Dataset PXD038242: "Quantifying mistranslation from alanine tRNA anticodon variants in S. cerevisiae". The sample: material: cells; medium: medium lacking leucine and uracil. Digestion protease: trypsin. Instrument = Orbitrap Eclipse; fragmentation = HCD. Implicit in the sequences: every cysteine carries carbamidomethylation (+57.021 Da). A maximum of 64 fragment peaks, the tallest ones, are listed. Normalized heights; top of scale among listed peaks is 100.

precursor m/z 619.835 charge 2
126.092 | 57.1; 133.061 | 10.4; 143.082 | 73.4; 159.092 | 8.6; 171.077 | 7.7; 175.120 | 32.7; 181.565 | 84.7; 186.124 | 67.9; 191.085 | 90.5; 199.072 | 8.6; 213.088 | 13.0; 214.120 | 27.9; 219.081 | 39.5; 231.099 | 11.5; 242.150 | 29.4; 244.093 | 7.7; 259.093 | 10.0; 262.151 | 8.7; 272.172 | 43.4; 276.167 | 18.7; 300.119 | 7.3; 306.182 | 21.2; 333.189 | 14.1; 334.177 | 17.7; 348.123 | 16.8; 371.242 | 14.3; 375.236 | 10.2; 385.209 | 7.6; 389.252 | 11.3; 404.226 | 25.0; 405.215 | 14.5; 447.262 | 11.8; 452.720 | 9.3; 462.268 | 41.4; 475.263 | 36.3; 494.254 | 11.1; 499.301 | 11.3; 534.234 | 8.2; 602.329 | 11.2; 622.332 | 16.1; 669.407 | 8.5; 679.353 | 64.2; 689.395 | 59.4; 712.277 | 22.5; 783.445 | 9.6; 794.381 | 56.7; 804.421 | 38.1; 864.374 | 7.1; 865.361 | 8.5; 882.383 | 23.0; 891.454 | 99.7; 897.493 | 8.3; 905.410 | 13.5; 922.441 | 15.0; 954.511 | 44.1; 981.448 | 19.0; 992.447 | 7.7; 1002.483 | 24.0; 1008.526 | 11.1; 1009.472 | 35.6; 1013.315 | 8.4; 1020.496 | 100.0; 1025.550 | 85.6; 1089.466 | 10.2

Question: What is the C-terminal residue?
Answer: It is arginine (R).

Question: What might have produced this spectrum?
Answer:
  NVAGNNK[+42.0106]QVPR (0.99)

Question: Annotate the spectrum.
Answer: 126.09 Imm-K(ac)-NH3; 175.12 y1; 186.12 a2; 214.12 b2; 272.17 y2; 371.24 y3; 499.30 y4; 669.41 y5; 783.45 y6; 897.49 y7; 954.51 y8; 1008.53 y9-NH3; 1025.55 y9
Another precursor seems to contribute: ETSQDGFAAASR [z=2] - 231.10 b2; 262.15 y2; 333.19 y3; 404.23 y4; 475.26 y5; 622.33 y6; 679.35 y7; 794.38 y8; 922.44 y9; 1009.47 y10